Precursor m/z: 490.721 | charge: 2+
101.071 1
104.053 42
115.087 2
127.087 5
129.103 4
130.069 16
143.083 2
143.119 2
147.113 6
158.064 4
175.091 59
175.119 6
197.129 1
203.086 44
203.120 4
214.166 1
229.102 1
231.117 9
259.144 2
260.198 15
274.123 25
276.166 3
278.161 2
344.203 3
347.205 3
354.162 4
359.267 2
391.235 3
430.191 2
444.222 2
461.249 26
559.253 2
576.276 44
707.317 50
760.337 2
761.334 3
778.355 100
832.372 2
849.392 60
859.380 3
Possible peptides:
1) MAAMDNATR (99%)
Formula: C37H65N13O14S2 | Monoisotopic mass: 979.4215 Da | Explained intensity: 85% | Protein: ATP synthase gamma chain (atpG, Q72E03) | Taxon: Nitratidesulfovibrio vulgaris
Identified fragments: y7 at 778.355; y8 at 849.392; a2 at 175.091; y6 at 707.317; b2 at 203.086; y5 at 576.276; imm(M) at 104.053; y4 at 461.249; b3 at 274.123; y1 at 175.119; y6++ at 354.162; y2 at 276.166; y3 at 347.205; y7-NH3 at 761.334; y4-NH3 at 444.222; int AA at 143.083; y2-NH3 at 259.144; y5-NH3 at 559.253; int AA-CO at 115.087; y8-NH3 at 832.372; y7-H2O at 760.337

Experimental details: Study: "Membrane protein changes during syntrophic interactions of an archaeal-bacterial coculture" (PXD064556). Organisms in this study: Nitratidesulfovibrio vulgaris str. Hildenborough and Methanococcus maripaludis S2. Sample details: material: whole cells; medium: CCMA medium, anaerobic, 37 °C; time: stationary phase. Peptides were produced with trypsin as the protease. Spectra were recorded on Orbitrap Exploris 480 using HCD fragmentation.